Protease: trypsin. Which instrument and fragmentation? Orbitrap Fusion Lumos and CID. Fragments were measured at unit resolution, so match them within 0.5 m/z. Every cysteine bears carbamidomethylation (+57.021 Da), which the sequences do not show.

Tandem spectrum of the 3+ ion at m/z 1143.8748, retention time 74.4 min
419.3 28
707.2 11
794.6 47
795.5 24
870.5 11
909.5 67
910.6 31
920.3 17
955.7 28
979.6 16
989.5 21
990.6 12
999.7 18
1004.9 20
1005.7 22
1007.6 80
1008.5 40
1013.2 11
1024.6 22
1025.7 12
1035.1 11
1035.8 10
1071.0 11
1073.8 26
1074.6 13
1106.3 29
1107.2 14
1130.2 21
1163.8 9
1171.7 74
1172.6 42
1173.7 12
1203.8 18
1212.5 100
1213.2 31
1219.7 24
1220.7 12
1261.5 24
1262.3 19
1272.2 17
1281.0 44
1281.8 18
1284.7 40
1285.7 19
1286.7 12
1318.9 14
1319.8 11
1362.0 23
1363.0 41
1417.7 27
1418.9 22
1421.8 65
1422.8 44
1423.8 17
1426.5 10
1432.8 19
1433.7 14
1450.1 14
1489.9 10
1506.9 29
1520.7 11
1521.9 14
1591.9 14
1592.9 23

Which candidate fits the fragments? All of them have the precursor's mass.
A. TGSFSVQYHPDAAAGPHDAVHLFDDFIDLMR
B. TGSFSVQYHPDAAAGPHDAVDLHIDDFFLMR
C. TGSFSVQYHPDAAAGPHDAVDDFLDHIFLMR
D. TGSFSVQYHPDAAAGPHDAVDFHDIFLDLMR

Answer A: TGSFSVQYHPDAAAGPHDAVHLFDDFIDLMR.

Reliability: 0.99
Annotated peaks: [(419.3, "y3"), (794.6, "y6"), (795.5, "y6 isotope"), (870.5, "b8"), (909.5, "y7"), (910.6, "y7 isotope"), (920.3, "b18++"), (955.7, "b19++"), (979.6, "a9"), (989.5, "b9-H2O"), (990.6, "b9-H2O isotope"), (999.7, "y17++"), (1004.9, "b20++ or b28+++"), (1007.6, "b9"), (1008.5, "b9 isotope"), (1024.6, "y8"), (1025.7, "y8 isotope"), (1035.1, "y18++"), (1073.8, "b21++"), (1106.3, "y20++"), (1130.2, "b22++"), (1163.8, "y21++"), (1171.7, "y9"), (1172.6, "y9 isotope"), (1203.8, "b23++"), (1212.5, "y22++"), (1219.7, "b11"), (1220.7, "b11 isotope"), (1261.5, "b24++"), (1281.0, "y23++"), (1284.7, "y10"), (1285.7, "y10 isotope"), (1318.9, "b25++"), (1421.8, "y11"), (1422.8, "y11 isotope"), (1426.5, "y25++"), (1432.8, "b14"), (1433.7, "b14 isotope"), (1489.9, "b15"), (1520.7, "y12"), (1591.9, "y13"), (1592.9, "y28++")]